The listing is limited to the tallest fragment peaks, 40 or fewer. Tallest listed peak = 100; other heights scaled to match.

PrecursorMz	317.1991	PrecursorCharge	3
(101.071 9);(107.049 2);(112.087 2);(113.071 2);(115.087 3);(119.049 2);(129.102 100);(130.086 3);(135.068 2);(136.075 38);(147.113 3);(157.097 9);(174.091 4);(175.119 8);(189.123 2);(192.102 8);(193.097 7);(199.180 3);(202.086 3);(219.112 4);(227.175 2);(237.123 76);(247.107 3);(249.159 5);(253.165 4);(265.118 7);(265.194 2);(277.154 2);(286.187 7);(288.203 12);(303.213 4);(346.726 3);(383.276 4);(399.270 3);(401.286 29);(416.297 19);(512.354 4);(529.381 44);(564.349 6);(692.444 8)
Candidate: GVTYLLRK
Confidence: near certain
Modifications: none | Mass error: -0.2 ppm | Backbone bonds with an ion: 6 of 7 | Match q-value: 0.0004 | Protein's organism: Rattus norvegicus | Order taken from the database: G1-V2
Matched peaks:
  112.087 immonium R-NH3
  129.102 a2+
  130.086 y1-NH3+
  136.075 immonium Y
  147.113 y1+
  157.097 b2+
  199.180 int LL-CO
  227.175 int LL
  237.123 int TY-CO
  247.107 int TY-H2O
  249.159 int YL-CO
  265.118 int TY
  265.194 y4++
  277.154 int YL
  286.187 y2-NH3+
  303.213 y2+
  346.726 y5++
  383.276 int LLR
  399.270 y3-NH3+
  416.297 y3+
  512.354 y4-NH3+
  529.381 y4+
  692.444 y5+

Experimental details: Sampled organism(s): Rattus norvegicus. Conditions of this sample: method: nanoLC-MS/MS, data-dependent acquisition, label-free. The peptides come from proteins digested with trypsin.